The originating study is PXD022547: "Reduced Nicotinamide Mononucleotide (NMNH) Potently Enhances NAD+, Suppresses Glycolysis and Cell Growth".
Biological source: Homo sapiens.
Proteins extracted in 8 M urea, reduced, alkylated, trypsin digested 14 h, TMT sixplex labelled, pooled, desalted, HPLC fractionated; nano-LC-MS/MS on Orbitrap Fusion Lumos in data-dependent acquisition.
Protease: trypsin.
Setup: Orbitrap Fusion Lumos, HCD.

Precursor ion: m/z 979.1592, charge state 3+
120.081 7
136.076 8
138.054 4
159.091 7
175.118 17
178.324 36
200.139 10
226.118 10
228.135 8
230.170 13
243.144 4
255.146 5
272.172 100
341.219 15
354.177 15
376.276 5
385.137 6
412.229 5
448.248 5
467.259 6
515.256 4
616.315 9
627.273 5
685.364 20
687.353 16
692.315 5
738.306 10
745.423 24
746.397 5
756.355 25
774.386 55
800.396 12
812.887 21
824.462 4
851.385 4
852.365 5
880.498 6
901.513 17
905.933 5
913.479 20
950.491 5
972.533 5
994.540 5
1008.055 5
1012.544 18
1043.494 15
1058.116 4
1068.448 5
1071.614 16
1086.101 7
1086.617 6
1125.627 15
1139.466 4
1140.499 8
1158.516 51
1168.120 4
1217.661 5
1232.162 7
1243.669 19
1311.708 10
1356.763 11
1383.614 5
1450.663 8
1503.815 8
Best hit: (tmt)-EAGEASPGDDPQQLWLVLDGIQDPR (99%)
Calculated mass: 2934.4562 Da
Backbone bonds with an ion: 15 of 24
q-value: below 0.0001
Organism: Homo sapiens
Neutral mass: 2934.456 Da
Ions assigned:
120.081 7 ?
136.076 8 ?
138.054 4 ?
159.091 7 imm. W
175.118 17 y(1)
178.324 36 ?
200.139 10 ?
226.118 10 internal PQ
228.135 8 ?
230.170 13 whole tag
243.144 4 ?
255.146 5 y(2)-NH3
272.172 100 y(2)
341.219 15 ?
354.177 15 internal PQQ
376.276 5 ?
385.137 6 internal PGDD
412.229 5 ?
448.248 5 ?
467.259 6 internal PQQL
515.256 4 y(4)
616.315 9 b(4)
627.273 5 ?
685.364 20 y(6)
687.353 16 b(5)
692.315 5 ?
738.306 10 ?
745.423 24 ?
746.397 5 ?
756.355 25 ?
774.386 55 b(6)
800.396 12 y(7)
812.887 21 ?
824.462 4 ?
851.385 4 ?
852.365 5 ?
880.498 6 ?
901.513 17 ?
905.933 5 ?
913.479 20 y(8)
950.491 5 ?
972.533 5 ?
994.540 5 y(9)-H2O
1008.055 5 ?
1012.544 18 y(9)
1043.494 15 b(9)
1058.116 4 ?
1068.448 5 ?
1071.614 16 ?
1086.101 7 ?
1086.617 6 ?
1125.627 15 y(10)
1139.466 4 ?
1140.499 8 b(10)-H2O
1158.516 51 b(10)
1168.120 4 ?
1217.661 5 ?
1232.162 7 ?
1243.669 19 ?
1311.708 10 y(11)
1356.763 11 ?
1383.614 5 b(12)
1450.663 8 ?
1503.815 8 ?